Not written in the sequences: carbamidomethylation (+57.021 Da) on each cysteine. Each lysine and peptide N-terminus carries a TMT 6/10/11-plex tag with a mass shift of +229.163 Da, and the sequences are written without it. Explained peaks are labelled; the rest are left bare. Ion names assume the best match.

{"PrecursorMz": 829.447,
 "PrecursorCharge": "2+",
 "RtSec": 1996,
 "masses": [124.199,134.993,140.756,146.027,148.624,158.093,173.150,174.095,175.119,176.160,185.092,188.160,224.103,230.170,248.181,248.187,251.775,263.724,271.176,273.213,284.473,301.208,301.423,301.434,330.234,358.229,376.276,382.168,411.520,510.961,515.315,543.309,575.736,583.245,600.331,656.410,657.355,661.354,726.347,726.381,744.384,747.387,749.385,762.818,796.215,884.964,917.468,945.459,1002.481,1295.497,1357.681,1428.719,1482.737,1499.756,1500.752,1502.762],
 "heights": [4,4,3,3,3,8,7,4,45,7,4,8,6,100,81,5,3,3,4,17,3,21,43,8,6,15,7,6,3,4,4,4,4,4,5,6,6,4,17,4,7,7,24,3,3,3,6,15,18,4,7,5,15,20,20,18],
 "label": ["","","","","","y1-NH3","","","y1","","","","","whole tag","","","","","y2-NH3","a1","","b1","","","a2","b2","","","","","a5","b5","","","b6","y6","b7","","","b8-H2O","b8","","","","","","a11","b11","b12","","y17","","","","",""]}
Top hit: AGGGAGGSGGSGPSAILR
Certainty: confident, 99%
PTMs: only the fixed ones; Formula: C65[13C]4H117N22[15N]O24; Calculated monoisotopic mass: 1656.8746 Da; Matched intensity: 45%; Cleavages seen: 9 of 17; Observed mass: 1656.879 Da

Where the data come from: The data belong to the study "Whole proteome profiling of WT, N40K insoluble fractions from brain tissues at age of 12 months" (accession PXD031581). The sample was prepared from Mus musculus. The sample: run type: fraction series; material: hippocampus; time: 12 months of age; extract: RIPA-insoluble fraction (8 M urea, 2% SDS); tmt mix: wild type and N40K transgenic; fraction: 36. Protease: trypsin. Mass spectrometer: Q Exactive HF. Fragmentation method: HCD.